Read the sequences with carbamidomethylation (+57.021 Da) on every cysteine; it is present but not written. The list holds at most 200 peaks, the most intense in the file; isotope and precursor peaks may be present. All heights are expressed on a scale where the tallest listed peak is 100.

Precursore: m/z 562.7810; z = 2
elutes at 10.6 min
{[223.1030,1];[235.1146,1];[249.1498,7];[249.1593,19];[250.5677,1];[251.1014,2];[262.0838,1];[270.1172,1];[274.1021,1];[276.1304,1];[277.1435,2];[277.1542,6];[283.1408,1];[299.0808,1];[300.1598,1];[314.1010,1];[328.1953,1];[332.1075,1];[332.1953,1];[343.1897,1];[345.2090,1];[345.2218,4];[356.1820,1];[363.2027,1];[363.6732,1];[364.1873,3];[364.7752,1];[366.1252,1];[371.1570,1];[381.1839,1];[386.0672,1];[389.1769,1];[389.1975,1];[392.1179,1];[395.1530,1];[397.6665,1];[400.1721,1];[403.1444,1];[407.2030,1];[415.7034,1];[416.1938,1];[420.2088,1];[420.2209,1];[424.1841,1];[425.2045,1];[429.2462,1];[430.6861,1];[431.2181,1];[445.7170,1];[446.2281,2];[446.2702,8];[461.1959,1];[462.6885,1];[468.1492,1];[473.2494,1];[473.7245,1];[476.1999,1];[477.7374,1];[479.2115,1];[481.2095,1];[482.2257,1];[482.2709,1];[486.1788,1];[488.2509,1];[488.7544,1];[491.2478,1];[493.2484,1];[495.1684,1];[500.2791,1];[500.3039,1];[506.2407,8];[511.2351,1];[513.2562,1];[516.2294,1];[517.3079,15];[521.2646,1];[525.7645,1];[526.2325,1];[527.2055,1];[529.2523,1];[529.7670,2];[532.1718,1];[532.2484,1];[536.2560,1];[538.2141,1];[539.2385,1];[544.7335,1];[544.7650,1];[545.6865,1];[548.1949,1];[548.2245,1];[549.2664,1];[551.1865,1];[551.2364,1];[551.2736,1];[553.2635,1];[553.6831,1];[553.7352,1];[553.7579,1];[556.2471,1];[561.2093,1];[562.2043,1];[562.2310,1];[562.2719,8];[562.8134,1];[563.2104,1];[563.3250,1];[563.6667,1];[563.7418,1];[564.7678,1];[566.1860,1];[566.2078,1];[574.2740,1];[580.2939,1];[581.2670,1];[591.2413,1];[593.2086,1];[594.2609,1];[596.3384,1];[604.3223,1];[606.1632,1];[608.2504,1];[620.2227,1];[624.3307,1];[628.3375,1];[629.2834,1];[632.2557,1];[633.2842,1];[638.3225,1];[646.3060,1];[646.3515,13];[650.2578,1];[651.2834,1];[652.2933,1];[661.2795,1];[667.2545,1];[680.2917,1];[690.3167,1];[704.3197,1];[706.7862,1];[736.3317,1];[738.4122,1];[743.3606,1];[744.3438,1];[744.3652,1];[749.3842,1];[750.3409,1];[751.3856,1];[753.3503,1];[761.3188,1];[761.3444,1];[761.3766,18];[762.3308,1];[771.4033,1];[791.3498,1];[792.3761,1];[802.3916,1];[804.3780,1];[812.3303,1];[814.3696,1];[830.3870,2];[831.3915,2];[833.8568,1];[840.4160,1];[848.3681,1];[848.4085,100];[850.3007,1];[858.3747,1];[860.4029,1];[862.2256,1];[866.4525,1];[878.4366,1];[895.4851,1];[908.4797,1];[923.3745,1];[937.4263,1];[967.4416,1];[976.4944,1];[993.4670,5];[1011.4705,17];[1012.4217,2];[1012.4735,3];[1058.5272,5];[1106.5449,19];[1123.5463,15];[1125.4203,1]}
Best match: IYSDEATGLR
Estimated probability: 99%
Other candidates: none
Formula: C48H77N13O18; Bond coverage: 7 of 9; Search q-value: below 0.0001; Protein: Protein transport protein SBH1 (SBH1, P52870); Protein positions: 42-51; Observed mass: 1123.547 Da; Order taken from the database: G8-R10
Ions assigned: 345.22 [y3] | 446.27 [y4] | 517.31 [y5] | 646.35 [y6] | 761.38 [y7] | 848.41 [y8] | 1011.47 [y9] | 506.24 [y9++] | 277.15 [b2] | 364.19 [b3] | 479.21 [b4] | 608.25 [b5] | 328.20 [y3-NH3] | 429.25 [y4-NH3] | 500.28 [y5-NH3] | 628.34 [y6-H2O] | 743.36 [y7-H2O] | 744.34 [y7-NH3] | 415.70 [y8-H2O++] | 416.19 [y8-NH3++] | 993.47 [y9-H2O] | 661.28 [b6-H2O] | 249.16 [a2] | 251.10 [int YS] | 332.11 [int SDE] | 403.14 [int SDEA] | 495.17 [int YSDE] | 1012.47 [y9 13C]

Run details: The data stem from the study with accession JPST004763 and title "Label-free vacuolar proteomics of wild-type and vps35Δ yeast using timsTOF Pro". Sampled organism(s): Saccharomyces cerevisiae. Conditions of this sample: strain: BY4741; material: isolated vacuoles; genotype: vps35 deletion; time: stationary phase. Digestion enzyme: trypsin. Instrument used: timsTOF Pro.